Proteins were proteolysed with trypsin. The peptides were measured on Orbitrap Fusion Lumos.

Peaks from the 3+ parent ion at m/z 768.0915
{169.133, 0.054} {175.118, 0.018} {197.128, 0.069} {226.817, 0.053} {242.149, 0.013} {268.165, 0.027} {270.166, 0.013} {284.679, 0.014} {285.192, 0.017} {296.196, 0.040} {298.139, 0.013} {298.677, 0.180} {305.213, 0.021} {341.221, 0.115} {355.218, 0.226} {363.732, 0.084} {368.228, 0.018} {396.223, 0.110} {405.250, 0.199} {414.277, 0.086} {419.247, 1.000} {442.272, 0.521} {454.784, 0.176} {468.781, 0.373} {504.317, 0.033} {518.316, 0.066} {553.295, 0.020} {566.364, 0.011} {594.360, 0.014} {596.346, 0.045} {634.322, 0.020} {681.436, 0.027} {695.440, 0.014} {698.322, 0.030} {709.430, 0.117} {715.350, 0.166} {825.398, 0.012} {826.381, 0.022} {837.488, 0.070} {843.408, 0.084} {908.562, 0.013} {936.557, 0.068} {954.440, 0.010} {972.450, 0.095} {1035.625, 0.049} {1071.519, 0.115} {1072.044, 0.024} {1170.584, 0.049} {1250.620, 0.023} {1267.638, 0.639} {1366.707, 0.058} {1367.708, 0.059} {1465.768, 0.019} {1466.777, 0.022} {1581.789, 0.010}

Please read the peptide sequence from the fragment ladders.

Taking the precursor at m/z 768.0915 with its charge of 3+, we get a neutral mass of 2301.253 Da.

y series, C-terminal residue first, counted from water plus a proton (19.018):
y1 175.118: +156.100 = R
y 715.350: +540.232 = a gap, left open
y 843.408: +128.058 = Q
y 972.450: +129.042 = E
y 1071.519: +99.069 = V
y 1170.584: +99.065 = V
y 1267.638: +97.054 = P
y 1366.707: +99.069 = V
y 1465.768: +99.061 = V
Remainder from the last y ion to MH+: 836.49 = a gap, left open

Reading the b ions from the N-terminus, with a proton (1.007) as the start:
b1 442.272: +441.265 = H with the terminal +304.21
b3 596.346: +154.074 = a gap (could be G + P, in either order)
b4 709.430: +113.084 = L/I
b5 837.488: +128.058 = Q
b6 936.557: +99.069 = V
b7 1035.625: +99.068 = V

Partial sequence: (tmtpro)-H[gap 154.074]LQVVPVVEQ[gap 540.232]R. L is written for L/I.

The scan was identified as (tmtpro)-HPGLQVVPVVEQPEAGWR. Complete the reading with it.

154.074 Da is PG, whose residues add up to 154.074.
540.232 Da is PEAGW, whose residues add up to 540.233.
The peptide's calculated mass is 2301.255 Da.

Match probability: 99%
Fragment ions:
419.247: b(5)++
1267.638: y(11)+
442.272: b(1)+
468.781: b(6)++
355.218: b(4)++
298.677: b(3)++
715.350: y(6)+
709.430: b(4)+
1071.519: y(9)+
396.223: int. PGLQ
972.450: y(8)+
414.277: a(1)+
843.408: y(7)+
837.488: b(5)+
197.128: int. VP
936.557: b(6)+
518.316: b(7)++
1367.708: y(12)+ iso1
1366.707: y(12)+
169.133: int. VP-CO
1170.584: y(10)+
1035.625: b(7)+
596.346: b(3)+
296.196: int. VVP
698.322: y(6)-NH3+
268.165: int. PGL
681.436: a(4)+
1250.620: y(11)-NH3+
1466.777: y(13)+ iso1
826.381: y(7)-NH3+
305.213: tag ion
553.295: int. PVVEQ
634.322: y(11)++
1465.768: y(13)+
175.118: y(1)+
594.360: int. PGLQVV
908.562: a(6)+
270.166: b(2)++
298.139: int. PEA
242.149: int. LQ
825.398: y(7)-H2O+
954.440: y(8)-H2O+